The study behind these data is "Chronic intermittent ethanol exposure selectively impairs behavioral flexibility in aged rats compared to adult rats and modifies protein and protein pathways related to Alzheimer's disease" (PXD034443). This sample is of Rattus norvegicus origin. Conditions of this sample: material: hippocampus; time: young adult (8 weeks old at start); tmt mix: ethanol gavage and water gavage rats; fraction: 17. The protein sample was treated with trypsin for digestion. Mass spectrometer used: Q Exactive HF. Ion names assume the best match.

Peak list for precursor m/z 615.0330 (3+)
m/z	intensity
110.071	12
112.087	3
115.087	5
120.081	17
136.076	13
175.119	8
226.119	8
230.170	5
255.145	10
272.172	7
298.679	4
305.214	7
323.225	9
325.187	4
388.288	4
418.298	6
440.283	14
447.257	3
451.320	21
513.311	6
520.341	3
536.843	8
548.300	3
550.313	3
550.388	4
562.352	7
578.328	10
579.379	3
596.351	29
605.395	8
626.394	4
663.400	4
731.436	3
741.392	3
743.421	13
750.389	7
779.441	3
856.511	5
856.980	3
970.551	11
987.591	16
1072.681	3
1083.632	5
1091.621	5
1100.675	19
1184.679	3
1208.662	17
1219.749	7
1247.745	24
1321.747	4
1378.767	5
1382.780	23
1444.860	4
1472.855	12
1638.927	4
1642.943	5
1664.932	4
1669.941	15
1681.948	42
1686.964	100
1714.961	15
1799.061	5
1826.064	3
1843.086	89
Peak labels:
  175.119 y1 +R
  272.172 y2 +P
  596.351 y5 +PQV
  298.679 y5++
  743.421 y6 +F
  856.511 y7 +L
  970.551 y8 +N
  1083.632 y9 +L
  1184.679 y10 +T
  1382.780 y12 +PT
  987.591 b6
  1100.675 b7 +L
  1247.745 b8 +F
  1472.855 b10 +PQ
  255.145 y2-NH3
  1072.681 a7
  1219.749 a8
  1444.860 a10
  1843.086 parent
  325.187 int PQV
  112.087 imm. R-NH3
  120.081 imm. F
  305.214 intact tag
Shortlist: {"[+304.2071]-RPTTLNLFPQVPR": "firm, 99%"}
Modifications: a TMTpro tag on the N-terminus; Error: -1.6 ppm; Matched intensity: 44%; Cleavages seen: 10 of 12; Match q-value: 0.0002; Observed mass: 1842.077 Da; Stretches of unproven order: P2-T3, P9-Q10